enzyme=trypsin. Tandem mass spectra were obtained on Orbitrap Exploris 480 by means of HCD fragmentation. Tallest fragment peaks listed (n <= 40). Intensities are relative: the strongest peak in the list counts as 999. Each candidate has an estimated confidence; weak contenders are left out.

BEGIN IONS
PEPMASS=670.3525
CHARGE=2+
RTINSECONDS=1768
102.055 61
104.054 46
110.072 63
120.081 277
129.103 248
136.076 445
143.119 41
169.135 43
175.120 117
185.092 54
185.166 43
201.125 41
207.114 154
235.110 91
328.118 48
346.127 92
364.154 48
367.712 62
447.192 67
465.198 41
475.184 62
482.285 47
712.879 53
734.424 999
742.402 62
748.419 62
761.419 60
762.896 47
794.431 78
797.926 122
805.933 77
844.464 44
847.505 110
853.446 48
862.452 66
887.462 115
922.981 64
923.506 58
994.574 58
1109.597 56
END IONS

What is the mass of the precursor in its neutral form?
Result 1338.690 Da; calc: (m/z − 1.00728) × 2.

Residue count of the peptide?
Residue count: 11.

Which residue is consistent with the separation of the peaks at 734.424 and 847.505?
The two peaks differ by 113.081; this matches leucine or isoleucine (L/I), residue mass 113.084.

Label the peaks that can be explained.
102.055 [a1]; 120.081 [imm. F]; 136.076 [imm. Y]; 175.120 [y1]; 201.125 [internal VT]; 328.118 [b3-H2O]; 346.127 [b3]; 364.154 [internal TDF]; 367.712 [y6++]; 475.184 [b4-H2O]; 734.424 [y6]; 847.505 [y7]; 994.574 [y8]; 1109.597 [y9]

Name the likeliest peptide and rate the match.
ETDFIPVVTYR
Chance of being right: 99%
Could also be: none